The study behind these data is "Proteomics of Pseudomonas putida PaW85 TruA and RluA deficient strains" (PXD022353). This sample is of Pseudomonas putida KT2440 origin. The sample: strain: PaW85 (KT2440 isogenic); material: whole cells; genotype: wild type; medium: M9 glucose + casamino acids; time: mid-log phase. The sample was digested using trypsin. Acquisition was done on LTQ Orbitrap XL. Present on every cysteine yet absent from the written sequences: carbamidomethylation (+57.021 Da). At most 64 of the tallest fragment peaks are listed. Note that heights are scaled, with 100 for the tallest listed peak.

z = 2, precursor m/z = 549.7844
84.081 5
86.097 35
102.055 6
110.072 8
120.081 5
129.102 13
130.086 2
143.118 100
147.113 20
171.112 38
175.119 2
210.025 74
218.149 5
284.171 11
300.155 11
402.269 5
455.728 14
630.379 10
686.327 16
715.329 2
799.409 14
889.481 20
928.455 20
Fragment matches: 147.113 [y1] | 284.171 [y2] | 686.327 [y5] | 799.409 [y6] | 928.455 [y7] | 171.112 [b2] | 300.155 [b3] | 129.102 [y1-18] | 130.086 [y1-17] | 455.728 [y7-18(2+)] | 143.118 [a2] | 84.081 [imm(K-17)] | 86.097 [imm(L/I)] | 102.055 [imm(E)] | 110.072 [imm(H)]
Top hit: GIELCELHK, probability 0.99
Modified residues: only the fixed ones
Theoretical neutral mass: 1097.5539 Da
Precursor mass error: +0.3 ppm
Matched intensity: 72%
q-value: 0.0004
Observed mass: 1097.554 Da